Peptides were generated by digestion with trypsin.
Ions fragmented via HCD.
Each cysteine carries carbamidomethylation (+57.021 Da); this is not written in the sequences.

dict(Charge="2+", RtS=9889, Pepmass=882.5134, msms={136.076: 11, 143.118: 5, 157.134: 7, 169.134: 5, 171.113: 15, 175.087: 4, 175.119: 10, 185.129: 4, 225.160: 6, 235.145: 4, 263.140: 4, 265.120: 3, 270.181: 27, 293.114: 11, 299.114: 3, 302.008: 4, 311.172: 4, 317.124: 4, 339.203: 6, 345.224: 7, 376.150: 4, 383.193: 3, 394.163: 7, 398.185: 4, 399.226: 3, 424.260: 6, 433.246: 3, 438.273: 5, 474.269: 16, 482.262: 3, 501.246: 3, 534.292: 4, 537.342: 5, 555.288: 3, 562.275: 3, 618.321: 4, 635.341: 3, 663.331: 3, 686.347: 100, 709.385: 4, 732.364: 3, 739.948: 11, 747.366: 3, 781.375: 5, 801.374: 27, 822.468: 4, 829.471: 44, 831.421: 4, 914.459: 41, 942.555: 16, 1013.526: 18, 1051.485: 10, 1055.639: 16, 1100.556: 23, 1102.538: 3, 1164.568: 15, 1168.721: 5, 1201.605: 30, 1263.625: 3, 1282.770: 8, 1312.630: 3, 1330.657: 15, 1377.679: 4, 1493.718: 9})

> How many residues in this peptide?
Number of residues: 16.

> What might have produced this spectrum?
VGEPVNLLIPFQGKPR
How sure: 0.99

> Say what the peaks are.
175.119 y1; 383.193 b4; 482.262 b5; 709.385 b7; 739.948 y13++; 822.468 b8; 829.471 y7; 942.555 y8; 1055.639 y9; 1168.721 y10; 1282.770 y11

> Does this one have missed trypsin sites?
No site was missed.

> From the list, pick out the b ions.
b4, b5, b7 and b8.

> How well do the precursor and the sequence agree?
The calculated m/z equals 882.5120; accordingly, the error equals +1.6 ppm.